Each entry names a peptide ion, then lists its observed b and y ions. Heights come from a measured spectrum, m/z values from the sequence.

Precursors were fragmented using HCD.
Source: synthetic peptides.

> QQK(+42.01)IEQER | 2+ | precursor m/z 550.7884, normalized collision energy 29
175.119[17] <y(1)>
257.124[17] <b(2)>
304.162[13] <y(2)>
422.730[16] <y(6)++>
427.230[6] <b(3)>
432.220[30] <y(3)>
561.263[100] <y(4)>
674.347[67] <y(5)>
844.452[50] <y(6)>
972.511[2] <y(7)>

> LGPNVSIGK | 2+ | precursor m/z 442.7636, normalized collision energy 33
147.113[31] <y(1)>
171.113[17] <b(2)>
204.134[43] <y(2)>
268.166[2] <b(3)>
317.218[17] <y(3)>
357.711[100] <y(7)++>
386.222[15] <y(8)++>
404.250[53] <y(4)>
503.319[35] <y(5)>
568.309[7] <b(6)>
617.362[58] <y(6)>
714.414[34] <y(7)>
771.436[64] <y(8)>

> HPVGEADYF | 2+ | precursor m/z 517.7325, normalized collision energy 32
166.086[100] <y(1)>
235.119[30] <b(2)>
329.150[17] <y(2)>
334.187[7] <b(3)>
520.251[14] <b(5)>
591.289[9] <b(6)>
706.315[74] <b(7)>
869.379[30] <b(8)>

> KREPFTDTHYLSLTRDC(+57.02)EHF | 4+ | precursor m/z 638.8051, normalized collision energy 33
166.086[38] <y(1)>
285.203[3] <b(2)>
303.145[13] <y(2)>
329.687[4] <b(5)++>
414.246[3] <b(3)>
437.725[6] <b(7)++>
488.248[3] <b(8)++>
526.577[14] <y(12)+++>
539.243[2] <y(8)++>
556.778[27] <b(9)++>
560.260[24] <y(13)+++>
582.759[9] <y(9)++>
592.218[2] <y(4)>
598.602[2] <y(14)+++>
638.309[37] <b(10)++>
639.301[100] <y(10)++>
658.367[3] <b(5)>
694.852[5] <b(11)++>
707.678[3] <b(17)+++>
720.832[47] <y(11)++>
738.367[2] <b(12)++>
750.692[18] <b(18)+++>
759.415[2] <b(6)>
789.362[8] <y(12)++>
796.378[7] <b(19)+++>
839.886[4] <y(13)++>
874.442[36] <b(7)>
975.489[12] <b(8)>
1112.548[4] <b(9)>
1125.534[3] <b(18)++>
1164.510[5] <y(9)>

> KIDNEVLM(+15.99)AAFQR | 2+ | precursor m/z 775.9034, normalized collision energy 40
175.119[100] <y(1)>
242.186[22] <b(2)>
303.178[22] <y(2)>
357.213[69] <b(3)>
450.246[31] <y(3)>
471.256[6] <b(4)>
521.283[37] <y(4)>
592.320[69] <y(5)>
600.299[12] <b(5)>
699.367[9] <b(6)>
739.356[12] <y(6)>
812.451[3] <b(7)>
852.440[19] <y(7)>
951.508[12] <y(8)>
1080.551[3] <y(9)>
1194.594[3] <y(10)>
1309.620[6] <y(11)>

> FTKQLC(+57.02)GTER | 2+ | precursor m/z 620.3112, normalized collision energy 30
175.119[17] <y(1)>
249.123[14] <b(2)>
304.162[2] <y(2)>
377.218[9] <b(3)>
432.206[1] <y(7)++>
462.231[20] <y(4)>
496.253[80] <y(8)++>
505.277[24] <b(4)>
546.777[38] <y(9)++>
618.361[7] <b(5)>
622.261[57] <y(5)>
735.345[83] <y(6)>
778.392[4] <b(6)>
863.404[100] <y(7)>
991.499[36] <y(8)>
1092.547[3] <y(9)>

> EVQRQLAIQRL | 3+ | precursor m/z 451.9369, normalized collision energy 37
132.102[3] <y(1)>
229.118[3] <b(2)>
265.176[2] <y(4)++>
288.203[10] <y(2)>
413.233[9] <b(7)++>
416.262[95] <y(3)>
499.317[18] <y(8)++>
529.346[93] <y(4)>
563.346[48] <y(9)++>
600.383[100] <y(5)>
612.880[10] <y(10)++>
641.337[14] <b(5)>
713.467[12] <y(6)>
754.421[3] <b(6)>
825.458[4] <b(7)>
841.525[6] <y(7)>

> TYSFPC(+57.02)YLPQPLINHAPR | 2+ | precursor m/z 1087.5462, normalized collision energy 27
175.119[1] <y(1)>
265.118[7] <b(2)>
272.172[10] <y(2)>
343.209[6] <y(3)>
352.150[8] <b(3)>
480.268[3] <y(4)>
571.825[2] <y(10)++>
594.311[11] <y(5)>
628.367[1] <y(11)++>
707.395[3] <y(6)>
756.302[1] <b(6)>
838.440[72] <y(14)++>
911.975[15] <y(15)++>
917.532[23] <y(8)>
919.365[3] <b(7)>
955.491[13] <y(16)++>
1032.450[6] <b(8)>
1037.022[2] <y(17)++>
1045.590[3] <y(9)>
1142.643[100] <y(10)>
1255.727[16] <y(11)>
1257.561[2] <b(10)>
1418.790[6] <y(12)>
1578.821[4] <y(13)>
1580.782[1] <b(13)>
1675.874[22] <y(14)>
1831.884[2] <b(15)>
1902.921[3] <b(16)>

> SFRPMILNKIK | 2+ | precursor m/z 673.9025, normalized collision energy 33
147.113[62] <y(1)>
235.108[9] <b(2)>
260.197[50] <y(2)>
366.697[5] <b(6)++>
388.292[10] <y(3)>
391.209[39] <b(3)>
423.239[7] <b(7)++>
478.802[3] <y(8)++>
480.260[3] <b(8)++>
502.335[8] <y(4)>
544.308[8] <b(9)++>
600.850[100] <b(10)++>
615.419[4] <y(5)>
619.302[14] <b(5)>
732.386[72] <b(6)>
845.470[85] <b(7)>
956.596[20] <y(8)>
959.513[81] <b(8)>
1087.608[92] <b(9)>
1200.692[13] <b(10)>

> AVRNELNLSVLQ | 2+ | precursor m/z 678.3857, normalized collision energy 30
147.076[95] <y(1)>
260.160[31] <y(2)>
342.195[9] <b(6)++>
399.217[23] <b(7)++>
455.759[23] <b(8)++>
499.275[26] <b(9)++>
570.299[7] <b(5)>
683.383[11] <b(6)>
797.426[28] <b(7)>
910.510[20] <b(8)>
997.543[41] <b(9)>
1096.611[100] <b(10)>
1209.695[24] <b(11)>